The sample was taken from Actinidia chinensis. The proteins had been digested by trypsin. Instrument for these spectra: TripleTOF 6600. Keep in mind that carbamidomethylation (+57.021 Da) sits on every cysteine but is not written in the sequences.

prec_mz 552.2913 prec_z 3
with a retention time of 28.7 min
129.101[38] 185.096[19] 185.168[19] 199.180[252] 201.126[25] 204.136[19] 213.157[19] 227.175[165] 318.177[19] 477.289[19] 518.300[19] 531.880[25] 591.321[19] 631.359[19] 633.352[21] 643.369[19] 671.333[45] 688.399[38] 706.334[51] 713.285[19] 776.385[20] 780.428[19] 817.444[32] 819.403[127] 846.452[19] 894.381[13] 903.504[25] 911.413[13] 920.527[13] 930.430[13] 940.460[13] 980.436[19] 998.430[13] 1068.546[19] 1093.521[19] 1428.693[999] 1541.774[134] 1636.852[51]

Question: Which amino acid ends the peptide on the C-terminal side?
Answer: Lysine (K).

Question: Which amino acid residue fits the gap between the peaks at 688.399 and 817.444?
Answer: The spacing of 129.045 matches glutamate (E), whose residue mass is 129.043.

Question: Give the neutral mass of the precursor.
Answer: 1653.852 Da, found by subtracting 1.00728 from the m/z and multiplying the difference by 3.

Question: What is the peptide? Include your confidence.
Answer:
#1 LLSCLNHEGLSLNGK (very strong, 99%)

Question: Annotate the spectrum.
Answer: 199.18 a2, 204.14 y2, 227.18 b2, 318.18 y3, 518.30 y5, 591.32 y11 2+, 671.33 y12 2+, 688.40 y7, 706.33 y13-NH3 2+, 817.44 y8, 1068.55 y10, 1428.69 y13, 1541.77 y14

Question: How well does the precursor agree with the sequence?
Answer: The error is +0.7 ppm relative to the theoretical m/z of 552.2909.

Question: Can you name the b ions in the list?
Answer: b2.